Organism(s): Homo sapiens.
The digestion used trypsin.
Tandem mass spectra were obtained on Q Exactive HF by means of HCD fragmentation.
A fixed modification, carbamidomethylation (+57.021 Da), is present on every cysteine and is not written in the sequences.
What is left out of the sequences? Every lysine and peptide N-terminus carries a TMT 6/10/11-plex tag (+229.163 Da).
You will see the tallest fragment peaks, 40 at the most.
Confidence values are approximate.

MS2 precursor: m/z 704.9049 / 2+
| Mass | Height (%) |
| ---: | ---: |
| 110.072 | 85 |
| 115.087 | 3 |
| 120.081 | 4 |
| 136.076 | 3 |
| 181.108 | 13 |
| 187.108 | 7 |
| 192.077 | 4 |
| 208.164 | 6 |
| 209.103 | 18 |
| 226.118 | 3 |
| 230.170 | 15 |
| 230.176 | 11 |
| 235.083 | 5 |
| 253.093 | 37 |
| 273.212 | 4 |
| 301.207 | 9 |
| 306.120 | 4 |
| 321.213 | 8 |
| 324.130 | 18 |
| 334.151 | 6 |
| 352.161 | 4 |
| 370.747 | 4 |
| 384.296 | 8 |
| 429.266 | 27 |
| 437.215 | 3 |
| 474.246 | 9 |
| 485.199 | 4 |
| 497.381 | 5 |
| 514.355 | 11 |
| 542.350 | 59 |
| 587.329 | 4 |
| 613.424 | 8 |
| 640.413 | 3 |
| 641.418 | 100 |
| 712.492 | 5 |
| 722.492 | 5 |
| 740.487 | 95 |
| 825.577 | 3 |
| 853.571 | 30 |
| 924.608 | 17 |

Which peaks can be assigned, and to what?
485.199 = y4; 301.207 = b1 +A; 429.266 = b2 +Q; 542.350 = b3 +L; 641.418 = b4 +V; 740.487 = b5 +V; 853.571 = b6 +I; 924.608 = b7 +A; 273.212 = a1; 514.355 = a3; 613.424 = a4; 712.492 = a5; 825.577 = a6; 181.108 = int. AH-CO; 209.103 = int. AH; 253.093 = int. HD; 324.130 = int. AHD; 352.161 = int. HDV; 437.215 = int. IAHD; 110.072 = imm(H); 230.170 = cleaved tag

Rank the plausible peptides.
AQLVVIAHDVD
Conf.: almost certain
Next best: -

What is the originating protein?
Large ribosomal subunit protein eL8 (RPL7A, P62424), residues 152 to 162.

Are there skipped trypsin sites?
Count: 0.

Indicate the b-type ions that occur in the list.
b1, b2, b3, b4, b5, b6 and b7.